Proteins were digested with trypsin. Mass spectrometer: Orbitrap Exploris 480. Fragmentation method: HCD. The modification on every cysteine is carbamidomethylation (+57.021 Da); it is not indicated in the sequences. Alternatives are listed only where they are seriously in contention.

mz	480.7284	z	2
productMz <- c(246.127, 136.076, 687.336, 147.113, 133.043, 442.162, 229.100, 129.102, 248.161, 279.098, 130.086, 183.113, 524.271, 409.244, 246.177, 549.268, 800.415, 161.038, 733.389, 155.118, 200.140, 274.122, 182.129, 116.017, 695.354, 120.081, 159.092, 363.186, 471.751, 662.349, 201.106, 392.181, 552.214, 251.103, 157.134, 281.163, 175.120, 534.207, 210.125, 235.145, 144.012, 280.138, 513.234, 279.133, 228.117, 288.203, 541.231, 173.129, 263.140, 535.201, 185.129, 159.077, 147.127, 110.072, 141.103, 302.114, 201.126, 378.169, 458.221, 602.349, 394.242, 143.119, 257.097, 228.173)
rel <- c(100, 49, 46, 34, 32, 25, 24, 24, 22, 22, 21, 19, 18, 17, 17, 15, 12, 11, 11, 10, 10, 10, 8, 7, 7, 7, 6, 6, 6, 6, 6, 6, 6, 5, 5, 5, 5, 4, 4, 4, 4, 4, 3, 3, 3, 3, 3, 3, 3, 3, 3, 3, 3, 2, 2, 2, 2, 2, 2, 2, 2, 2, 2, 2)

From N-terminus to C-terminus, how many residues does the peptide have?
Its length is 7 residues.

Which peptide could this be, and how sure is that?
CLYDYVK, confident, 99%

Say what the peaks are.
- 129.102: y1-H2O
- 130.086: y1-NH3
- 133.043: a1
- 136.076: immonium Y
- 147.113: y1
- 228.173: y2-H2O
- 235.145: internal YV-CO
- 246.127: a2
- 251.103: internal YD-CO
- 263.140: internal YV
- 274.122: b2
- 279.098: internal YD
- 378.169: internal DYV
- 392.181: internal LYD
- 409.244: y3
- 442.162: internal YDY
- 524.271: y4
- 534.207: b4-H2O
- 541.231: internal YDYV
- 552.214: b4
- 687.336: y5
- 800.415: y6

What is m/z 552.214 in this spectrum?
Peak m/z 552.214 -> b4: the first 4 residues (CLYD), charge 1+.

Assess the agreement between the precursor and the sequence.
The deviation from the calculated m/z of 480.7284 is 0.0 ppm.

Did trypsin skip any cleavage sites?
There are none.